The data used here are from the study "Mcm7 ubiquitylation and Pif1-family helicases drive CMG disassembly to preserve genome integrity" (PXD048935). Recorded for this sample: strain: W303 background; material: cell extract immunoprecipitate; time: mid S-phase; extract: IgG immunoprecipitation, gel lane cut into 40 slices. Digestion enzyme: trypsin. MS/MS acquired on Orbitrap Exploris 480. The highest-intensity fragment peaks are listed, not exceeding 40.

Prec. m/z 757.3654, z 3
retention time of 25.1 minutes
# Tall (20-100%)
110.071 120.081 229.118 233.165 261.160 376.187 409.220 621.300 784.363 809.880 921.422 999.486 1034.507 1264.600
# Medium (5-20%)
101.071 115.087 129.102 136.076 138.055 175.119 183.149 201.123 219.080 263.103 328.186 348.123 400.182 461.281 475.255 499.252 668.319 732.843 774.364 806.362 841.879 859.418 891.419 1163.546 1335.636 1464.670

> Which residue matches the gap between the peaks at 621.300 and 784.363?
The residue matching the gap of 163.063 is tyrosine (Y), residue mass 163.063.

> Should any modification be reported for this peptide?
Yes. Reportable: oxidation on M7.

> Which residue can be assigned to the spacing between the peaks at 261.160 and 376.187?
The match is aspartate (D): gap 115.027, residue mass 115.027.

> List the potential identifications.
IFDLVAM(ox)EATELHYPDYAR
Confidence in the match: 99%
Next best: none in contention

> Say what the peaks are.
110.071: imm H
120.081: imm F
136.076: imm Y
175.119: y_1
201.123: DL-CO internal
219.080: AM(ox) internal
229.118: DL internal
233.165: a_2
261.160: b_2
263.103: FD internal
328.186: DLV internal
348.123: AM(ox)E internal
376.187: b_3
409.220: y_3
475.255: FDLV internal
621.300: y_5
668.319: y_11^2
732.843: y_12^2
774.364: y_13-CH4SO^2
784.363: y_6
806.362: y_13^2
809.880: y_14-CH4SO^2
841.879: y_14^2
859.418: y_15-CH4SO^2
891.419: y_15^2
921.422: y_7
1034.507: y_8
1163.546: y_9
1264.600: y_10
1335.636: y_11
1464.670: y_12

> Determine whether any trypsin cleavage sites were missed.
No missed sites.